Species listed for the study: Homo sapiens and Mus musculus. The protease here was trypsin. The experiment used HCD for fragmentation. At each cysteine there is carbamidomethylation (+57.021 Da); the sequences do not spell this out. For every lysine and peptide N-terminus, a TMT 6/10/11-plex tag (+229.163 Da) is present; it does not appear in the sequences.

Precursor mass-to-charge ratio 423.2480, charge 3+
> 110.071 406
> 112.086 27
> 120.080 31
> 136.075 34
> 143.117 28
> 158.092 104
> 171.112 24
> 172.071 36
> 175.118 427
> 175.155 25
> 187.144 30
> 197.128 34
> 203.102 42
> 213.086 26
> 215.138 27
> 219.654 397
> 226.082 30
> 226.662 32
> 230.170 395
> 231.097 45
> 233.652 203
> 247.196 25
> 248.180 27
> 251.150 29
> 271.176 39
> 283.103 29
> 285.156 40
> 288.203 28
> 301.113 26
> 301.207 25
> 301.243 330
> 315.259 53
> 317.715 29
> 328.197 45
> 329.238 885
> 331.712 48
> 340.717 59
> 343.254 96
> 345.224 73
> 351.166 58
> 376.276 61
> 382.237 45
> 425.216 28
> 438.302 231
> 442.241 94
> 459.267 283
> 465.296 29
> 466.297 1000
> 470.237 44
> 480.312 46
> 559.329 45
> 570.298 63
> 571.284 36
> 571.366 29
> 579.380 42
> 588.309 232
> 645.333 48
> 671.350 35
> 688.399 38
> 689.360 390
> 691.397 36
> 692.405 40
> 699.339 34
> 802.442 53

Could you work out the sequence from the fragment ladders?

Precursor neutral mass is 1266.722 Da (m/z 423.2480, charge state 3+).

With water plus a proton (19.018) as the starting point, the y ladder from the C-terminus reads:
y1 175.118: +156.100 = R
y2 288.203: +113.085 = L/I
y3 345.224: +57.021 = G
y4 459.267: +114.043 = N
y5 588.309: +129.042 = E
y6 689.360: +101.051 = T
y7 802.442: +113.082 = L/I
Between the last y ion and the whole peptide (MH+): 465.29 = perhaps H + V, after taking off the terminal +229.16 (order unknown)

b ions, from the N-terminus, starting at a proton (1.007):
b1 329.238: +328.231 = V with the terminal +229.16
b2 466.297: +137.059 = H
b3 579.380: +113.083 = L/I

The spectrum matches VHLTENGLR, whose calculated mass is 1266.725 Da. Telling L from I takes more than these masses.

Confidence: secure
Ions assigned:
| m/z | ion |
|---|---|
| 466.30 | b_2 |
| 329.24 | b_1 |
| 175.12 | y_1 |
| 110.07 | imm(H) |
| 230.17 | intact tag |
| 689.36 | y_6 |
| 301.24 | a_1 |
| 459.27 | y_4 |
| 588.31 | y_5 |
| 438.30 | a_2 |
| 233.65 | b_2 2+ |
| 158.09 | y_1-NH3 |
| 442.24 | y_4-NH3 |
| 345.22 | y_3 |
| 570.30 | y_5-H2O |
| 340.72 | b_4 2+ |
| 802.44 | y_7 |
| 331.71 | b_4-H2O 2+ |
| 231.10 | int(TE) |
| 328.20 | y_3-NH3 |
| 203.10 | int(TE-CO) |
| 579.38 | b_3 |
| 285.16 | int(NGL) |
| 271.18 | y_2-NH3 |
| 172.07 | int(NG) |
| 571.28 | y_5-NH3 |
| 671.35 | y_6-H2O |
| 197.13 | int(LT-H2O) |
| 187.14 | int(LT-CO) |
| 251.15 | int(HL) |
| 283.10 | int(ENG-H2O) |
| 288.20 | y_2 |
| 143.12 | int(GL-CO) |
| 215.14 | int(LT) |
| 112.09 | imm(R-NH3) |
| 301.11 | int(ENG) |
| 213.09 | int(TE-H2O) |
| 171.11 | int(GL) |